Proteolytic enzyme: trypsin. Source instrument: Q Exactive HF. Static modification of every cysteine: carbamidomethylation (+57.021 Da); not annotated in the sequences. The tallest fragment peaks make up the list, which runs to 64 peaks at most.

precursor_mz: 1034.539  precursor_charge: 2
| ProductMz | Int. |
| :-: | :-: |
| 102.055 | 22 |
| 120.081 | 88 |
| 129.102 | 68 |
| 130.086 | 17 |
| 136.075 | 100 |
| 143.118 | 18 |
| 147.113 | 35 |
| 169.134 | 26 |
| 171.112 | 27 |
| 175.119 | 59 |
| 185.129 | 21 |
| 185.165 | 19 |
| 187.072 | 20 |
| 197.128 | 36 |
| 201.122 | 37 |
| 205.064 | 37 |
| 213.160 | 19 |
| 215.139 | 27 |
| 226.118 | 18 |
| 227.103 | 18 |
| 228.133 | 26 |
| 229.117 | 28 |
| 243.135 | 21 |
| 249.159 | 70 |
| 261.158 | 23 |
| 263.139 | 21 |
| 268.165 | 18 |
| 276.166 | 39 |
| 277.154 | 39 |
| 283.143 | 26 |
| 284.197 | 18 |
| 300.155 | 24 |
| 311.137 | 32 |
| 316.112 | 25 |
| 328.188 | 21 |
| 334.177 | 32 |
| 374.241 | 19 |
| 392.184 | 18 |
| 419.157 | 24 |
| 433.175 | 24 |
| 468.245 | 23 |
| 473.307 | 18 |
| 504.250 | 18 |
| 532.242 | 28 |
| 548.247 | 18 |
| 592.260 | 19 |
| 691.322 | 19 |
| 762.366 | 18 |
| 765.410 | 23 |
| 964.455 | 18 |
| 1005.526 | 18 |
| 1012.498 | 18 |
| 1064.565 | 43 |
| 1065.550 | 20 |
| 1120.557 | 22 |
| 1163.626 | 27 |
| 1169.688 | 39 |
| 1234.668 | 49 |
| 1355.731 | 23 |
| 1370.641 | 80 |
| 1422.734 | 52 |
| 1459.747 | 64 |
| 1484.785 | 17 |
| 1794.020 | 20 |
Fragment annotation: 147.113: y1 | 261.158: y2 | 374.241: y3 | 473.307: y4 | 765.410: y6 | 1064.565: y9 | 1163.626: y10 | 1234.668: y11 | 277.154: b2 | 592.260: b5 | 129.102: y1-H2O | 130.086: y1-NH3 | 1459.747: y13-NH3 | 249.159: a2 | 284.197: internal IAV | 300.155: internal LEG | 316.112: internal EGE | 392.184: internal EVY | 102.055: imm. E | 136.075: imm. Y
Best match: YLEGEEIAVAEVYEVLNK 90%
Mods: none | Cleavages seen: 10 of 17 | Precursor neutral mass: 2067.063 Da | Stretches of unproven order: Y1-L2, E3-E5, E6-I7, A10-V12, Y13-E14